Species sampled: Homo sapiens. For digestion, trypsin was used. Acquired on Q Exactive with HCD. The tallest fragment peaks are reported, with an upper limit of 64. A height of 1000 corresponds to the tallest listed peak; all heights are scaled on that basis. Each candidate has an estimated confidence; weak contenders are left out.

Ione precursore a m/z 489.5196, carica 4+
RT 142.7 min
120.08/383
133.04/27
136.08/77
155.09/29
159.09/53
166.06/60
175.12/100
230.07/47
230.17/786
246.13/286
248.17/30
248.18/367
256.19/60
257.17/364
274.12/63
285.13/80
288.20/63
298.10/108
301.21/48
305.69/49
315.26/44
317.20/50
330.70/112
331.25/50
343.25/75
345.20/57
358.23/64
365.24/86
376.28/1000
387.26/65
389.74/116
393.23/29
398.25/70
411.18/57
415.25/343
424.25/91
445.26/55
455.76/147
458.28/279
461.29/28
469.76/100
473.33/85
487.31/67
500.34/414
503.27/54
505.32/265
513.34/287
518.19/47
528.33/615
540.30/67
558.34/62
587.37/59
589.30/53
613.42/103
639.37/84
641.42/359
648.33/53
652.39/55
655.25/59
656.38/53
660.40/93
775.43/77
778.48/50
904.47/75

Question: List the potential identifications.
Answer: [TMT6plex]-AGGLIHC[Carbamidomethyl]IEDFHK[TMT6plex] (99%)

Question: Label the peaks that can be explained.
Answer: 120.08 (immonium F), 133.04 (immonium C(cam)), 230.17 (intact tag), 246.13 (internal C[Carbamidomethyl]I-CO), 257.17 (y(2)^2), 274.12 (internal C[Carbamidomethyl]I), 285.13 (internal FH), 298.10 (internal HC[Carbamidomethyl]), 301.21 (b(1)), 330.70 (y(3)^2), 358.23 (b(2)), 376.28 (y(1)), 387.26 (a(3)), 389.74 (b(6)^2), 411.18 (internal IHC[Carbamidomethyl]), 415.25 (b(3)), 469.76 (b(7)^2), 500.34 (a(4)), 513.34 (y(2)), 518.19 (internal C[Carbamidomethyl]IED), 528.33 (b(4)), 589.30 (y(7)^2), 613.42 (a(5)), 641.42 (b(5)), 648.33 (b(10)^2), 660.40 (y(3)), 775.43 (y(4)), 778.48 (b(6)), 904.47 (y(5))